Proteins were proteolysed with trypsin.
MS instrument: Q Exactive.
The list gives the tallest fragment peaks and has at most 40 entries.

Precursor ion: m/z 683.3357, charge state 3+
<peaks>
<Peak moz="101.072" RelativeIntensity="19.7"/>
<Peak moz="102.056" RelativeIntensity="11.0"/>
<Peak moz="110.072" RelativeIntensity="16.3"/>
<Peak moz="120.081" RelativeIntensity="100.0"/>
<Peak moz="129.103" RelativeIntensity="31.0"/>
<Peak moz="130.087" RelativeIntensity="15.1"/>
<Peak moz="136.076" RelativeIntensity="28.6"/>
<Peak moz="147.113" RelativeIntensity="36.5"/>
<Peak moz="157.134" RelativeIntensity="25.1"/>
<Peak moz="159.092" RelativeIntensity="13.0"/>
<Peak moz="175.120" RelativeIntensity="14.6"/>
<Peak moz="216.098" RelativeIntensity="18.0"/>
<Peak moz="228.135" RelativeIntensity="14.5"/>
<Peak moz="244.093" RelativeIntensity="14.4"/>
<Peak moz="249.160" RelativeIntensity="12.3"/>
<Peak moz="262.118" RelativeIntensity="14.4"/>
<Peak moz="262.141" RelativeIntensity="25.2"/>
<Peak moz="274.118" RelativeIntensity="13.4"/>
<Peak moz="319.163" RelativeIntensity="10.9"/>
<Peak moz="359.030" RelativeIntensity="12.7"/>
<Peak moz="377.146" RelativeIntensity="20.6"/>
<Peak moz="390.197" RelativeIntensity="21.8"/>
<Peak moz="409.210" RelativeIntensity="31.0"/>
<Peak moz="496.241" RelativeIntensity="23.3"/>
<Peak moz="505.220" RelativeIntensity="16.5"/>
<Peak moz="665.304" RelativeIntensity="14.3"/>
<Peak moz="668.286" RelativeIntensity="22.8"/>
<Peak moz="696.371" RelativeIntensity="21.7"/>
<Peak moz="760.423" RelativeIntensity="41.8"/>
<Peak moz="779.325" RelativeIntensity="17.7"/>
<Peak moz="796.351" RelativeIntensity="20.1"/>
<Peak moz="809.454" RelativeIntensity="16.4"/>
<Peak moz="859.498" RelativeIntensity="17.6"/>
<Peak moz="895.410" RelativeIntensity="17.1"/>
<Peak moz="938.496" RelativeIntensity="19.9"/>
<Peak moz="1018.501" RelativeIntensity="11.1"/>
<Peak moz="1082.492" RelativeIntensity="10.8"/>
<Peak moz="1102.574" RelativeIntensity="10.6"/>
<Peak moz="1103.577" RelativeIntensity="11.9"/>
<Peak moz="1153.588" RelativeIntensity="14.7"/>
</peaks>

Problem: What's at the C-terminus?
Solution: It is lysine (K).

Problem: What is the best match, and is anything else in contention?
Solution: AIERPEIESQVQYDAGDK
Confidence: 0.99

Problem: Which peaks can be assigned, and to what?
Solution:
* 101.072 = immonium Q
* 102.056 = immonium E
* 129.103 = y1-H2O
* 130.087 = y1-NH3
* 136.076 = immonium Y
* 147.113 = y1
* 157.134 = a2
* 244.093 = int. DAG
* 262.141 = y2
* 319.163 = y3
* 390.197 = y4
* 505.220 = y5
* 668.286 = y6
* 696.371 = b6
* 779.325 = y7-NH3
* 796.351 = y7
* 809.454 = b7
* 895.410 = y8
* 938.496 = b8
* 1153.588 = b10

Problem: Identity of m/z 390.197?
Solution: That peak, m/z 390.197, is y4: the last 4 residues (AGDK), charge 1+.

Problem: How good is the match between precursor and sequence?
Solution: The m/z should be 683.3359 in theory, so the error is -0.3 ppm.

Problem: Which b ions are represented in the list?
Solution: b6, b7, b8 and b10.